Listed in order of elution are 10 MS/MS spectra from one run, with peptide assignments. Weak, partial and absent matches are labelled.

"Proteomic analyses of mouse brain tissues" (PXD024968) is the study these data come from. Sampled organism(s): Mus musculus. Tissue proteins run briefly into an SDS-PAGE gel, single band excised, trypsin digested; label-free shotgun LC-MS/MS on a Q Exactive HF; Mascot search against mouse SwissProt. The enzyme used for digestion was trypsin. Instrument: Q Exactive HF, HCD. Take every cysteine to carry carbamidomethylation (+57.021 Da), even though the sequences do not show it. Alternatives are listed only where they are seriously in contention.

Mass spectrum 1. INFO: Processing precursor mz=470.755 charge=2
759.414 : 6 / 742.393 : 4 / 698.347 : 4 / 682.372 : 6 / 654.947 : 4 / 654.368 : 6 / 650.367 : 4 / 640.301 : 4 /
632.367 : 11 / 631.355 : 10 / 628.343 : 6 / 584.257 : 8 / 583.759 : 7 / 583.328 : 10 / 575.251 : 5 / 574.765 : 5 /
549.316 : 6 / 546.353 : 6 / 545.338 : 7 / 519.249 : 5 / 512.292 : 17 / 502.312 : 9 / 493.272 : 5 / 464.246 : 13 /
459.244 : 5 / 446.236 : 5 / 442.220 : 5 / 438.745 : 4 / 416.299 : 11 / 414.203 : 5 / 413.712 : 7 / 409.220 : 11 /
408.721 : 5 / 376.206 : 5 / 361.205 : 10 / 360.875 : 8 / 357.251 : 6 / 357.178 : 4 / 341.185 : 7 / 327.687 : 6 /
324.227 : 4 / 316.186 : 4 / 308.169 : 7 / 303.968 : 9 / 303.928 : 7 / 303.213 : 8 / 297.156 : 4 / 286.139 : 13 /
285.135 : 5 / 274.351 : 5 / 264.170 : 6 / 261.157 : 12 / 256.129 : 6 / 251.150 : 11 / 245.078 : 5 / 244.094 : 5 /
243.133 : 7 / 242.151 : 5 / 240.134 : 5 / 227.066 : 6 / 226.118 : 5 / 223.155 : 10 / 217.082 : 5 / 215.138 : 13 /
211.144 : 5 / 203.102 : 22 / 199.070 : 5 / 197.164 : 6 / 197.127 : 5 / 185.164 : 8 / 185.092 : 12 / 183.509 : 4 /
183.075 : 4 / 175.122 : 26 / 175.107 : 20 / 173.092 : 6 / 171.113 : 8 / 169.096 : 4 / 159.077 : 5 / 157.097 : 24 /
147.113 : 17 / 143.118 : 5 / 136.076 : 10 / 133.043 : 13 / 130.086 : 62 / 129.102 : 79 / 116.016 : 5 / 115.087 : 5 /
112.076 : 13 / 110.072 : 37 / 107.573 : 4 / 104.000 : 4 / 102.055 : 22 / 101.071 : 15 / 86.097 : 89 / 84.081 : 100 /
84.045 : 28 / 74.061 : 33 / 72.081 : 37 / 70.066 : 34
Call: none found

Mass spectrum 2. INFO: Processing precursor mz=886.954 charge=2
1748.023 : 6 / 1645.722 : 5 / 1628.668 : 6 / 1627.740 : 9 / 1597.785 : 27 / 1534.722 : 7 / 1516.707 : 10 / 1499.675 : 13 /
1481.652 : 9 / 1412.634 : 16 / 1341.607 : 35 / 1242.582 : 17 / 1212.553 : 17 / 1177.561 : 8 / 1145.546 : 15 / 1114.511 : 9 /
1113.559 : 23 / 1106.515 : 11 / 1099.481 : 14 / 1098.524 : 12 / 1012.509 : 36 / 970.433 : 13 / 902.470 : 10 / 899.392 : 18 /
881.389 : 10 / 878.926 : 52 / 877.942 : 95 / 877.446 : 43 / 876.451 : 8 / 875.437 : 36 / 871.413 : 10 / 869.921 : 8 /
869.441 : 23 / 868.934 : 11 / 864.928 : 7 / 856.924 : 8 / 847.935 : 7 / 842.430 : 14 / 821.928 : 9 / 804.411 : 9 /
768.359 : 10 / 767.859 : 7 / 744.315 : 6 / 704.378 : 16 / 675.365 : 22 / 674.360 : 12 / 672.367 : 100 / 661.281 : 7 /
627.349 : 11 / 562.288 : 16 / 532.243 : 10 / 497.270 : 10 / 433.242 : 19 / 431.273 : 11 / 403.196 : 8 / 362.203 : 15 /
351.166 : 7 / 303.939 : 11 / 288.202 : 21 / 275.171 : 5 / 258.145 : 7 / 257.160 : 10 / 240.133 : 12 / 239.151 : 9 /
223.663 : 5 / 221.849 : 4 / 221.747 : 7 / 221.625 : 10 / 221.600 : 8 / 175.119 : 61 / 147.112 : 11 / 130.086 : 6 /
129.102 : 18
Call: unknown
Several fragments fit a peptide of similar m/z: VRELENEVENEQKR (2+, m/z 886.45): 175.12 y1, 431.27 y3, 627.35 b5, 674.36 y5, 902.47 y7, 1597.79 b13

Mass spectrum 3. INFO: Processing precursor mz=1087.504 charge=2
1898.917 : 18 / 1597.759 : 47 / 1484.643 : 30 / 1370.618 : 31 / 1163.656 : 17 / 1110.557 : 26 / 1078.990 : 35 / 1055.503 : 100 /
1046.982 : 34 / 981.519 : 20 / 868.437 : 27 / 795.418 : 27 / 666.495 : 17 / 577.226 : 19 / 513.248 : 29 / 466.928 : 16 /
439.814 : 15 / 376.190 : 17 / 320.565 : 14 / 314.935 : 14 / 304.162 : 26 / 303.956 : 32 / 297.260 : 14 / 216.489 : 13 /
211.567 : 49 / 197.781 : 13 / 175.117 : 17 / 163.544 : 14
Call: KM[Oxidation]EGDLNEMEIQLNHSNR - 0.90
Monoisotopic mass: 2172.9892 Da; Bond coverage: 7 of 17; Stretches of unproven order: K1-D5, L6-M9, Q12-N14, S16-N17
Peak annotations: 175.12 y1, 376.19 y3, 513.25 y4, 577.23 b5, 868.44 y7, 981.52 y8, 1078.99 prec-NH3(2+), 1110.56 y9, 1370.62 b12-CH4SO, 1597.76 y13

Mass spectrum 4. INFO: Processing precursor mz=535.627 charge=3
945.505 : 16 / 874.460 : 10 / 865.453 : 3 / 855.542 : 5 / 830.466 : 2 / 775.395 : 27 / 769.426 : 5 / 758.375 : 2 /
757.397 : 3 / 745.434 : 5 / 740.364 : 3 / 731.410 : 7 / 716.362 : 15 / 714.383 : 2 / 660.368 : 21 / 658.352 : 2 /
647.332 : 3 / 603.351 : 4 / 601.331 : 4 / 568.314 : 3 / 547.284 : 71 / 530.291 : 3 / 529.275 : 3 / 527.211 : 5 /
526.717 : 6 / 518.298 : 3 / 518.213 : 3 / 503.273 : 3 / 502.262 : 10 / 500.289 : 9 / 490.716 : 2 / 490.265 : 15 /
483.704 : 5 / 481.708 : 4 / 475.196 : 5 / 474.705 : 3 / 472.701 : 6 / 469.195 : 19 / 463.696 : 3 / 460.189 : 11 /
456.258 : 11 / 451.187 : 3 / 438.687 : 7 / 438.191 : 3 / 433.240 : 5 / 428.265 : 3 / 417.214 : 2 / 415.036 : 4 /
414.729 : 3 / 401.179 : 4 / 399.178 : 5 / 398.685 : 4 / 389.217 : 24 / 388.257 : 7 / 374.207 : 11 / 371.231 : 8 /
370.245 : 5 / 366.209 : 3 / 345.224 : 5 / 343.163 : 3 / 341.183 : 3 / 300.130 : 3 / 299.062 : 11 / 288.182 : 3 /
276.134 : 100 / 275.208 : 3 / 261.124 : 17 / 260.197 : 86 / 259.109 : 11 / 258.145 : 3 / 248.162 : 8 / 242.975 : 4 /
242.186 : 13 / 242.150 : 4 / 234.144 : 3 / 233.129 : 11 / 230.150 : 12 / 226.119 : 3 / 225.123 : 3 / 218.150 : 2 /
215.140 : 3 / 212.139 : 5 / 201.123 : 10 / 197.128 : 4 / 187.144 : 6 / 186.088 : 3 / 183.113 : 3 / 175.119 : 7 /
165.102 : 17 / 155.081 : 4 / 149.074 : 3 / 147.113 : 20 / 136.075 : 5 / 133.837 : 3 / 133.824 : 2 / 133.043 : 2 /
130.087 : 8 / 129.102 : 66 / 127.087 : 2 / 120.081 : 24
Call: TKPYIQVDIGGGQTK - 0.99
Monoisotopic mass: 1603.8570 Da; Bond coverage: 10 of 14; From protein: Endoplasmic reticulum chaperone BiP (Hspa5, P20029); Stretches of unproven order: T1-K2, P3-Y4, G12-Q13
Peak annotations: 129.10 y1-H2O, 130.09 y1-NH3, 136.08 immonium Y, 147.11 y1, 212.14 b2-H2O, 230.15 b2, 248.16 y2, 300.13 internal-GGGQ, 343.16 internal-QVD, 366.21 b6(2+), 374.21 internal-PYI, 389.22 internal-KPY, 433.24 y4, 490.27 b4, 502.26 internal-PYIQ, 529.28 y6-H2O, 547.28 y6, 601.33 internal-PYIQV, 603.35 b5, 660.37 y7, 714.38 b6-NH3, 716.36 internal-PYIQVD, 731.41 b6, 758.38 y8-NH3, 775.40 y8, 874.46 y9, 945.51 b8

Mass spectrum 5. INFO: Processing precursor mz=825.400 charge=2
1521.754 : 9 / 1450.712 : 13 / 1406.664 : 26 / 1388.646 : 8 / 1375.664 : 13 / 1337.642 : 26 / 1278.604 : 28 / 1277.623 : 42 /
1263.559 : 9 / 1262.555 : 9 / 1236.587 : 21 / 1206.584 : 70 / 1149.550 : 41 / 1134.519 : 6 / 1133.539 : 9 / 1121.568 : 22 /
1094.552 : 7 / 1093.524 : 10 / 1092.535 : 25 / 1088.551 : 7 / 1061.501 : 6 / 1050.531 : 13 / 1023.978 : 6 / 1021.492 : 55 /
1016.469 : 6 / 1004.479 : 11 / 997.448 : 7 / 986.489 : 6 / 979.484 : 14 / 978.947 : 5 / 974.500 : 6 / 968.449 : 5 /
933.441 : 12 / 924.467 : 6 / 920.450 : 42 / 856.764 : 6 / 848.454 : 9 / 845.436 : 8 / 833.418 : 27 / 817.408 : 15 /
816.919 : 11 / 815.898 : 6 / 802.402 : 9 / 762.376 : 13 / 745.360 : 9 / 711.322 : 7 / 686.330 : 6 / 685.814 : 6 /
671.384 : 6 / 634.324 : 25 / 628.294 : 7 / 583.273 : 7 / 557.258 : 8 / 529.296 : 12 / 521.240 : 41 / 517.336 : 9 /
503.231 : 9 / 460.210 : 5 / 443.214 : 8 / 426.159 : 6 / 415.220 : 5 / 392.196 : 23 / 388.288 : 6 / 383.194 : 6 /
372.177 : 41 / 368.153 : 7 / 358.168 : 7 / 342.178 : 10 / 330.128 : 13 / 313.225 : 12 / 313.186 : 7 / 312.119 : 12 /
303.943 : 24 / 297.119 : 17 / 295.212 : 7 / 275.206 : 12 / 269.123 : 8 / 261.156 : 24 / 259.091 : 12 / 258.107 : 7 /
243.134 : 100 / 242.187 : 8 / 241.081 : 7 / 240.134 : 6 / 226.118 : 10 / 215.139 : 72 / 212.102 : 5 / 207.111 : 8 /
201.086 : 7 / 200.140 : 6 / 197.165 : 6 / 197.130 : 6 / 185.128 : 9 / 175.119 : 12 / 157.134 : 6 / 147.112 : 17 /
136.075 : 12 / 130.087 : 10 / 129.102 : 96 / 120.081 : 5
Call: none found
Several fragments fit a peptide of similar m/z: LEEAGGATSAQIEMNK (2+, m/z 824.90): 147.11 y1, 243.13 b2, 261.16 y2, 372.18 b3, 392.20 y3, 443.21 b4, 521.24 y4, 557.26 b6, 628.29 b7, 634.32 y5, 762.38 y6, 833.42 y7, 920.45 y8, 1021.49 y9, 1092.54 y10, 1149.55 y11, 1206.58 y12, 1277.62 y13, 1406.66 y14

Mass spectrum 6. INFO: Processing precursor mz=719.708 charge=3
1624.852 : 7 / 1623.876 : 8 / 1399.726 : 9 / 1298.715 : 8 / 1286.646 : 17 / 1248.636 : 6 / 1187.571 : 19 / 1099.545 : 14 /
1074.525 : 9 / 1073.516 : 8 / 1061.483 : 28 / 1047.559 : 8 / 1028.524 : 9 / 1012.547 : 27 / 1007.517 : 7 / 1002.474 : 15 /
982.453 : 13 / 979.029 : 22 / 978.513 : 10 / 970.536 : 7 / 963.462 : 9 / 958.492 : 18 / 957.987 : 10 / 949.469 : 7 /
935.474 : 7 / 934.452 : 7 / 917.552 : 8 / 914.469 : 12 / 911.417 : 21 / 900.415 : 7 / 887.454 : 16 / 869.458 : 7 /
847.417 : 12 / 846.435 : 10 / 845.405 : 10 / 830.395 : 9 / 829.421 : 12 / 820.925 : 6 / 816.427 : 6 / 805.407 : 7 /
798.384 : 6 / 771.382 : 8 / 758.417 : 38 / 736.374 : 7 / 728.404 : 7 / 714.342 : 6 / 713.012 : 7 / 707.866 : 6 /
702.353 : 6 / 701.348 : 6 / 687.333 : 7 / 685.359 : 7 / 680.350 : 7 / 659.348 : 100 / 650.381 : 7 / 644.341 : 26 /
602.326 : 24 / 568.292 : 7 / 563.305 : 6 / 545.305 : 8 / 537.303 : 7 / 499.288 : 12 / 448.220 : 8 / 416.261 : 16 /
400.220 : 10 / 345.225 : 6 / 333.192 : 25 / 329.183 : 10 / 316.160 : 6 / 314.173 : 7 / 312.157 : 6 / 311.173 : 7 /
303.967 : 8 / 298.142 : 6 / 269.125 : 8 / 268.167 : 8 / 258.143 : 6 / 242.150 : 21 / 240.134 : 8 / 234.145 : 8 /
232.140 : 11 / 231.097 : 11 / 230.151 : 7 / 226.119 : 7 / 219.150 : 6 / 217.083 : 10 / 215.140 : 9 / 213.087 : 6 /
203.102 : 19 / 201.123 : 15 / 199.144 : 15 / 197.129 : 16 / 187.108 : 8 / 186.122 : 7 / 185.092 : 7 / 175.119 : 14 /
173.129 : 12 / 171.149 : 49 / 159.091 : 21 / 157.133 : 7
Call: unknown

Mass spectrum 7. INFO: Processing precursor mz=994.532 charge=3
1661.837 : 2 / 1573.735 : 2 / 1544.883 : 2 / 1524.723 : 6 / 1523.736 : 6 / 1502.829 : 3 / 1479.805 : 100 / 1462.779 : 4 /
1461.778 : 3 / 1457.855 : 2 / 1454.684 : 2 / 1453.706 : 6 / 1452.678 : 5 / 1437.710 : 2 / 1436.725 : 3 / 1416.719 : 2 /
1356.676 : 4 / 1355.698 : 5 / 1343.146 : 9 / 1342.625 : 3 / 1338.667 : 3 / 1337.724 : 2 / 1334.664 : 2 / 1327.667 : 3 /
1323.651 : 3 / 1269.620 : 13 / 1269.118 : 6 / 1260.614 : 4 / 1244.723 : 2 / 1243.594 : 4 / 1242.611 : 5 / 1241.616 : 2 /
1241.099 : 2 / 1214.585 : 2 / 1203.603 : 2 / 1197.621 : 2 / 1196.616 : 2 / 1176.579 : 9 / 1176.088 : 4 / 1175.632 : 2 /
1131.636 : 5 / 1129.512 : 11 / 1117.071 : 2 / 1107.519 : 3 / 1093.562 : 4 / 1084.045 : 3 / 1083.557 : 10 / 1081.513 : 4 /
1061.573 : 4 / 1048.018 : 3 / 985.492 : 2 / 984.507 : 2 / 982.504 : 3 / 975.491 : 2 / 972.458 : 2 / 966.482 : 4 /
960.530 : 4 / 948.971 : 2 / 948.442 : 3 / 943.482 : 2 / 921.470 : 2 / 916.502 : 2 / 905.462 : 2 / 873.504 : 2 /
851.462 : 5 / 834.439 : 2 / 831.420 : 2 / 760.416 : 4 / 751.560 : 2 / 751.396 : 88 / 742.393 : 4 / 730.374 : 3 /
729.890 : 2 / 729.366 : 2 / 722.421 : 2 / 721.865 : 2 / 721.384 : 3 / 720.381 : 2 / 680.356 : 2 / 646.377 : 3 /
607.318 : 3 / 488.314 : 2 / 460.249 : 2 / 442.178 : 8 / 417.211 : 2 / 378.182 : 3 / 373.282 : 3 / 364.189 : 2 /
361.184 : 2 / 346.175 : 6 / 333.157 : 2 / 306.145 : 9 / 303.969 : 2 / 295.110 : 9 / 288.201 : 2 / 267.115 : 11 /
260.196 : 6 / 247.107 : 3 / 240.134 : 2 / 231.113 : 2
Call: unassigned

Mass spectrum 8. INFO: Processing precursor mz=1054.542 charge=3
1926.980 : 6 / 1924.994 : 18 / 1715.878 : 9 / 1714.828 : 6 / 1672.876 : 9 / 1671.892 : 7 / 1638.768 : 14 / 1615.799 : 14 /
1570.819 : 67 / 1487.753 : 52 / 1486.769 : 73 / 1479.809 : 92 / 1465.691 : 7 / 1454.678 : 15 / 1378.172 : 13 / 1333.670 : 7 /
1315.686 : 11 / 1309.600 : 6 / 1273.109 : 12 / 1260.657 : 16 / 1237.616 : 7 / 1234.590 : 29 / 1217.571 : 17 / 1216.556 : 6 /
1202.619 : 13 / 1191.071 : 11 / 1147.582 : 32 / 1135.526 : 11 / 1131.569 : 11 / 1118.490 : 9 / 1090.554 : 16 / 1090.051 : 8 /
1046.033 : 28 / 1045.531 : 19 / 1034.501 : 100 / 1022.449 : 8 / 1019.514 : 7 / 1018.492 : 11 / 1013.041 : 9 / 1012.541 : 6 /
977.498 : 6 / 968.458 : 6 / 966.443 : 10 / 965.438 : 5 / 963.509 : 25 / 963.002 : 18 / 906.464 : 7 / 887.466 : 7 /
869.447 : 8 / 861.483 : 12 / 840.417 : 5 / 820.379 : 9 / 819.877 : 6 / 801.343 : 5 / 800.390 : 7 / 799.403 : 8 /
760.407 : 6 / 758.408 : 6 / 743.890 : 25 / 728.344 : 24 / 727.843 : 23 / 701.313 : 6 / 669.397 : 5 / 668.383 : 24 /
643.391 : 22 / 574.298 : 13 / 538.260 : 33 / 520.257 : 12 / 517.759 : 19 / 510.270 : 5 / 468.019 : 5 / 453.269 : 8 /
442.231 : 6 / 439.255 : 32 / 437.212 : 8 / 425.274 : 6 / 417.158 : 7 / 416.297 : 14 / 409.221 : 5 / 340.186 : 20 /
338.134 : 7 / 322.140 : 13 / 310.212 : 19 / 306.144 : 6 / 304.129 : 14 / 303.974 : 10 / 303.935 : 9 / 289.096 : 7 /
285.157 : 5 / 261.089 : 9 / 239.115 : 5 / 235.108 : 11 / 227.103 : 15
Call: no peptide assigned

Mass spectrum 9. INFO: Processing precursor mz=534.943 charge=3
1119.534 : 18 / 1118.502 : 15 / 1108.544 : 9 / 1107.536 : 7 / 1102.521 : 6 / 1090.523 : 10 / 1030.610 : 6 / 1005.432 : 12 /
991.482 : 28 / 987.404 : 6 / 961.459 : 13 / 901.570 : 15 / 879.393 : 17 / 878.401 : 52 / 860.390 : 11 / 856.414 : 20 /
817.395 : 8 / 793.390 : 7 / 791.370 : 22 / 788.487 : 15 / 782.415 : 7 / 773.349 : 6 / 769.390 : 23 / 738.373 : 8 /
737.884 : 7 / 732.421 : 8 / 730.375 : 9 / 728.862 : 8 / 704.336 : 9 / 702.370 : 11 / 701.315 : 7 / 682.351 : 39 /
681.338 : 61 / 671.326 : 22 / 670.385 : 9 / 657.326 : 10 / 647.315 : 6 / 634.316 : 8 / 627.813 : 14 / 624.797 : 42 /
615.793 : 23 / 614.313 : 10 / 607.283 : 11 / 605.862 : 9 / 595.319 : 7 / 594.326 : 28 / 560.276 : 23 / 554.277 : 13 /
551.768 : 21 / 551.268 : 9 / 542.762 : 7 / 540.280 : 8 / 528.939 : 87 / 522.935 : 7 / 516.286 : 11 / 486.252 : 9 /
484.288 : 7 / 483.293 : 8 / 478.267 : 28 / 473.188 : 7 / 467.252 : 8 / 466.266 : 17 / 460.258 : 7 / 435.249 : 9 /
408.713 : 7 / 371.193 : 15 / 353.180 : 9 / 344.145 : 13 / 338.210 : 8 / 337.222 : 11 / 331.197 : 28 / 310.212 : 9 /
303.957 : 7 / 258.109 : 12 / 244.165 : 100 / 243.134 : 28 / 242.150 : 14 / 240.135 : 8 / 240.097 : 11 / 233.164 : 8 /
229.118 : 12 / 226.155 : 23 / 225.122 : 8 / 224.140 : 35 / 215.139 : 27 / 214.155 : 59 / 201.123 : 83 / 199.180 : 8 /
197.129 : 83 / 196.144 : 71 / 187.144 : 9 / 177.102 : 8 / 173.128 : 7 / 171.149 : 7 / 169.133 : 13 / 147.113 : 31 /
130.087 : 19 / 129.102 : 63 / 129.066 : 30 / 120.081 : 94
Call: none found

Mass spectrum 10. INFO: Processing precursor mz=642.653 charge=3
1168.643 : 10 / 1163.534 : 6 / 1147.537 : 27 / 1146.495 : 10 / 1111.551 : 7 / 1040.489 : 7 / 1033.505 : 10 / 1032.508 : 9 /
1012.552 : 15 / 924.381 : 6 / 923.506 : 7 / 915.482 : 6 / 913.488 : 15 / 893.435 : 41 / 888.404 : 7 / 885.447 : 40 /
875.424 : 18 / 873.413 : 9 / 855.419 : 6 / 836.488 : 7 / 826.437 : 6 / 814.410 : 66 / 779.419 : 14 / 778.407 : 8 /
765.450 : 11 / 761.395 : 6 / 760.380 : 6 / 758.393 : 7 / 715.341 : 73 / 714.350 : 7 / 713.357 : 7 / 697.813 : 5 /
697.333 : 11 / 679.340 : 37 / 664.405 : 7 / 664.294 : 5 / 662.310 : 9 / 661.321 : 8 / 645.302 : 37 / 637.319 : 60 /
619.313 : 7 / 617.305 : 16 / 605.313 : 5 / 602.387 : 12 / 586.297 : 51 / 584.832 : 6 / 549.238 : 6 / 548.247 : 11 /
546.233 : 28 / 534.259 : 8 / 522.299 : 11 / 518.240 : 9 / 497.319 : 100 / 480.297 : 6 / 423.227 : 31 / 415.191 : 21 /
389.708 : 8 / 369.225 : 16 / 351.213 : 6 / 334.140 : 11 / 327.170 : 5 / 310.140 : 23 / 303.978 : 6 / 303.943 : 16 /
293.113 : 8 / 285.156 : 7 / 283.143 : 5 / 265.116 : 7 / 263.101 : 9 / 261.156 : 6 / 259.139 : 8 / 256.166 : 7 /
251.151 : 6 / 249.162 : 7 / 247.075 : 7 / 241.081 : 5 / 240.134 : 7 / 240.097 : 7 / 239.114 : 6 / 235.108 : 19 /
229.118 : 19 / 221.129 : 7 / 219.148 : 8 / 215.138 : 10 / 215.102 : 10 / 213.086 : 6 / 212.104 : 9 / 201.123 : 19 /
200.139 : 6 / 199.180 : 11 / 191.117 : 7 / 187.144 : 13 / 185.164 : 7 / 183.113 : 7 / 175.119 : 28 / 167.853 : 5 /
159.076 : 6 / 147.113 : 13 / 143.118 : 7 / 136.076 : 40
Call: unidentified